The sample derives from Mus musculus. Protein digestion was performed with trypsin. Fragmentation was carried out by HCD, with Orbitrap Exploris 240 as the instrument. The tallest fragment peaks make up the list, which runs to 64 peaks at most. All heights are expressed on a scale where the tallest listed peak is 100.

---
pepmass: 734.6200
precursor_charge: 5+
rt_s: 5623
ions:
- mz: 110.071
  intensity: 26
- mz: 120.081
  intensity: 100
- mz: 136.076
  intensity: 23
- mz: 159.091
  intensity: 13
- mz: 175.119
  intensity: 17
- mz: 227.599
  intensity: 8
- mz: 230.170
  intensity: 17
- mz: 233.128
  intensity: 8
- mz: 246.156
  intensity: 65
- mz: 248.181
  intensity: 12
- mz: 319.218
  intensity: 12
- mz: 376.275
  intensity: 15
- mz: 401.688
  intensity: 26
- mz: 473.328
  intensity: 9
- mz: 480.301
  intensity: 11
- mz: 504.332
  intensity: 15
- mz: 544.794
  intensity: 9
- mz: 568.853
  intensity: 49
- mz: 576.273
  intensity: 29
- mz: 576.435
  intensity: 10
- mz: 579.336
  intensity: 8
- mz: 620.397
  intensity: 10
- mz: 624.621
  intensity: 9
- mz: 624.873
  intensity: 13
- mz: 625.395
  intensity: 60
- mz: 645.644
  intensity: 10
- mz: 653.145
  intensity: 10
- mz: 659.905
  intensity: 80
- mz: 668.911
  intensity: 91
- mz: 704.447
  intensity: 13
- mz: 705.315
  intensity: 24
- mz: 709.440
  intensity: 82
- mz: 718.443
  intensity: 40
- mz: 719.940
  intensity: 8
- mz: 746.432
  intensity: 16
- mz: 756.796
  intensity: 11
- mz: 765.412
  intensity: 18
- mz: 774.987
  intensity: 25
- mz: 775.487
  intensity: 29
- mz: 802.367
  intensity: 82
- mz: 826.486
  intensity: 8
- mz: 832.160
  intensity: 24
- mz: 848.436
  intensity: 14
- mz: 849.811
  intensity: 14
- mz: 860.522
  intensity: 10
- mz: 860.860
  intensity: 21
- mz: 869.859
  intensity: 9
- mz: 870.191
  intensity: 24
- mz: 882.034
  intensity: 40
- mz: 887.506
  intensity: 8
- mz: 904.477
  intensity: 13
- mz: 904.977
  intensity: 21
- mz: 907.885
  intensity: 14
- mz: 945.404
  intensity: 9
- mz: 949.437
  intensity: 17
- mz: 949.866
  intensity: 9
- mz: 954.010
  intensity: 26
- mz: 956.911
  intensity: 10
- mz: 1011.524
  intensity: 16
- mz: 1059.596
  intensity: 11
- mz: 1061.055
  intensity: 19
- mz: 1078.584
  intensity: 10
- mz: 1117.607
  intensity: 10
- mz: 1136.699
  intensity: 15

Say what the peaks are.
120.081 -> Imm-F; 668.911 -> b10^2; 709.440 -> b11-H2O^2; 802.367 -> y7; 659.905 -> b10-H2O^2; 246.156 -> y2; 625.395 -> b9^2; 568.853 -> b8^2; 718.443 -> b11^2; 882.034 -> b14^2; 576.273 -> y5; 775.487 -> b12^2 M+1; 954.010 -> y16^2; 110.071 -> Imm-H; 401.688 -> y7^2; 774.987 -> b12^2; 832.160 -> b20^3; 705.315 -> y6; 870.191 -> b21^3 M+1; 904.977 -> y15^2 M+1; 1061.055 -> y18^2; 230.170 -> whole tag; 949.437 -> y8; 175.119 -> y1; 1011.524 -> y17^2; 1136.699 -> b8; 504.332 -> b7^2; 904.477 -> y15^2; 756.796 -> b18^3; 1117.607 -> y19^2; 869.859 -> b21^3

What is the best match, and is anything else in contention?
* [+229.1629]-LRPLVQAELSVLVDVLHRPELLFPENTDAR 0.99